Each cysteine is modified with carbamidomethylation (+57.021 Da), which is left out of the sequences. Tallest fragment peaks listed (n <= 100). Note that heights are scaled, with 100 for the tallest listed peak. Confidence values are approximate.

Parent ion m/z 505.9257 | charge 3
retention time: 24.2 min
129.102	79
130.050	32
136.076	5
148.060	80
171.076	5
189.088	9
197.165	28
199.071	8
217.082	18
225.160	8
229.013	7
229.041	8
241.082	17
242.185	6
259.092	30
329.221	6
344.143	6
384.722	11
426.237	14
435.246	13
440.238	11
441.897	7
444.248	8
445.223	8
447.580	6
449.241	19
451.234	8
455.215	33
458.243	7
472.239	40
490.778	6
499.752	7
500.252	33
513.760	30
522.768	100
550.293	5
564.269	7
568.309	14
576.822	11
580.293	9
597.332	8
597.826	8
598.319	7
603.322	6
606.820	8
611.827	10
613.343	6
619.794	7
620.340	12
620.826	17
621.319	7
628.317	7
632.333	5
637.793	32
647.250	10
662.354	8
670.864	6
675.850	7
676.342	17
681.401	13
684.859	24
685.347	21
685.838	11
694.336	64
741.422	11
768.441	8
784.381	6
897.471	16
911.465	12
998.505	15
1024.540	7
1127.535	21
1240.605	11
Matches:
- KIDDIRKPGESEE | 99%
Modified residues: none | Calculated monoisotopic mass: 1514.7577 Da | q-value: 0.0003 | Organism: Homo sapiens | Measured neutral mass: 1514.755 Da
Fragment assignments:
y1 148.060
y6 647.250
y9++ 522.768
y11++ 637.793
y12++ 694.336
b2 242.185
b4 472.239
b6 741.422
b10++ 576.822
b11++ 620.340
b12++ 684.859
y1-H2O 130.050
y2-H2O 259.092
y9-H2O++ 513.760
b2-NH3 225.160
b4-NH3 455.215
b10-NH3++ 568.309
b11-NH3++ 611.827
b12-H2O++ 675.850
b12-NH3++ 676.342
a3 329.221
p-NH3+++ 500.252
ES-CO internal 189.088
ES-H2O internal 199.071
ES internal 217.082
IDD internal 344.143

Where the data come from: Species of origin: Homo sapiens. The sample: material: frontal cortex; clinical group: Alzheimer's disease. enzyme=Lys-N. The instrument was Orbitrap Eclipse, and the fragmentation method was HCD.